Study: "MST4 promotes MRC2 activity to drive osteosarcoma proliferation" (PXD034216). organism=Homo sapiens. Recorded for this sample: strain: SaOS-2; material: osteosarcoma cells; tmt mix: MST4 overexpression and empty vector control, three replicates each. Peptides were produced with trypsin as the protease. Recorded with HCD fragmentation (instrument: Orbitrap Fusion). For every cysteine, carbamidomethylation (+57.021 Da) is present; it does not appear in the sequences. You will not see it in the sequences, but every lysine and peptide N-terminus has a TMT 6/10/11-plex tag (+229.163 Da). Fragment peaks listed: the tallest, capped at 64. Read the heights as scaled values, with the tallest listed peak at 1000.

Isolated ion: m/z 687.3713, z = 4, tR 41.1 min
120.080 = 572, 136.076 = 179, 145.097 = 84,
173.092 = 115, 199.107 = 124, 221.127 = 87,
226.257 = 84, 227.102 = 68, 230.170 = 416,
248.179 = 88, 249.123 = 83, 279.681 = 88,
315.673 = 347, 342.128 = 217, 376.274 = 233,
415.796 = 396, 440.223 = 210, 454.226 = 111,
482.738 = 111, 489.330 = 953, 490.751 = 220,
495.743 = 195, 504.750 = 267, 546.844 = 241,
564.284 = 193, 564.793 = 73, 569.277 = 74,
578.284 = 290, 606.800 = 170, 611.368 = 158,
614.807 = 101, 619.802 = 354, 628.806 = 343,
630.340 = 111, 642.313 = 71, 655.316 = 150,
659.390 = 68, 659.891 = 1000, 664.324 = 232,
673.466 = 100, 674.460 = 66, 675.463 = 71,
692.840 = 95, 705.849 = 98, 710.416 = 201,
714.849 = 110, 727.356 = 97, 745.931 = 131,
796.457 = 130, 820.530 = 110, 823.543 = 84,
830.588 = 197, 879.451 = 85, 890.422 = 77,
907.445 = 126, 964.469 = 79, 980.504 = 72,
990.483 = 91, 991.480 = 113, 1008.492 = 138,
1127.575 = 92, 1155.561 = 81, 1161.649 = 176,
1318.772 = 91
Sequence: REDGGYTFTATPEDFPKK
Probability correct: 0.99
Modified residues: only the fixed ones
Theoretical neutral mass: 2745.4582 Da
Precursor error: -0.8 ppm
Share of listed intensity explained: 80%
Backbone bonds with an ion: 12 of 17
Organism: Homo sapiens
Observed mass: 2745.456 Da
Ion assignments:
376.274 y1 +K
830.588 y3 +PK
415.796 y3(2+)
489.330 y4(2+) +F
546.844 y5(2+) +D
611.368 y6(2+) +E
1318.772 y7 +P
659.891 y7(2+)
710.416 y8(2+) +T
745.931 y9(2+) +A
796.457 y10(2+) +T
630.340 b3 +RED
315.673 b3(2+)
907.445 b6 +GGY
454.226 b6(2+)
1008.492 b7 +T
504.750 b7(2+)
1155.561 b8 +F
578.284 b8(2+)
628.806 b9(2+) +T
664.324 b10(2+) +A
714.849 b11(2+) +T
727.356 b5-17
890.422 b6-17
990.483 b7-18
495.743 b7-18(2+)
569.277 b8-18(2+)
619.802 b9-18(2+)
655.316 b10-18(2+)
705.849 b11-18(2+)
879.451 a6
980.504 a7
145.097 int(TA-28)
173.092 int(TA)
199.107 int(TP)
221.127 int(TF-28)
227.102 int(PE)
249.123 int(TF)
342.128 int(PED)
120.080 imm. F
136.076 imm. Y
230.170 whole tag
991.480 b7-18 iso1